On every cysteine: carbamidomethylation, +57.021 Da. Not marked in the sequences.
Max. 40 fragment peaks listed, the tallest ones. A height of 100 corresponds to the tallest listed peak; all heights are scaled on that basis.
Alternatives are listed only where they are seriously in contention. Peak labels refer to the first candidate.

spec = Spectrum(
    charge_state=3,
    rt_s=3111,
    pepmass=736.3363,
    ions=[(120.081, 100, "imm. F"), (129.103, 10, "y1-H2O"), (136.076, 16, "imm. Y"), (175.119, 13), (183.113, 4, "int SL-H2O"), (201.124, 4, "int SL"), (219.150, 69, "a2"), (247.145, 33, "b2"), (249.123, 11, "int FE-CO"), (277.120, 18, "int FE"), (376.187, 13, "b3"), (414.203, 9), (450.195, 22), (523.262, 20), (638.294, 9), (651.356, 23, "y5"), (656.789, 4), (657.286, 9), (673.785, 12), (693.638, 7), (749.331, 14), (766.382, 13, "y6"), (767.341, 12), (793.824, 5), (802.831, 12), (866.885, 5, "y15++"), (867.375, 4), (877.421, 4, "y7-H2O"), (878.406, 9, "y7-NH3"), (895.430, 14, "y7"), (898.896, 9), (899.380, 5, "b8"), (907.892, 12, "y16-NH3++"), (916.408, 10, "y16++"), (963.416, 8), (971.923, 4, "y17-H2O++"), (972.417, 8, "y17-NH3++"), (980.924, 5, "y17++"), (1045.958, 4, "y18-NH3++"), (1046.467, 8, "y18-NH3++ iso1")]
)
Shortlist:
1) VFEVSLADLQGDEDNAYRK with a calcium ion in place of two protons (+37.947 Da); the site is not settled [40%]
2) none of these [60%]
Observed mass: 2205.987 Da

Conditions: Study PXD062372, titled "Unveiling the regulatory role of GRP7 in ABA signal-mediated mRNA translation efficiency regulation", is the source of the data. organism=Arabidopsis thaliana. Sample details: material: seedlings, 3 days old; strain: Col-0; genotype: pACTIN2::FLAG-eL18y transgenic; extract: anti-FLAG immunoprecipitate; method: in-gel digest, nanoLC-MS/MS Q Exactive. Proteins were proteolysed with trypsin. Acquired with HCD fragmentation.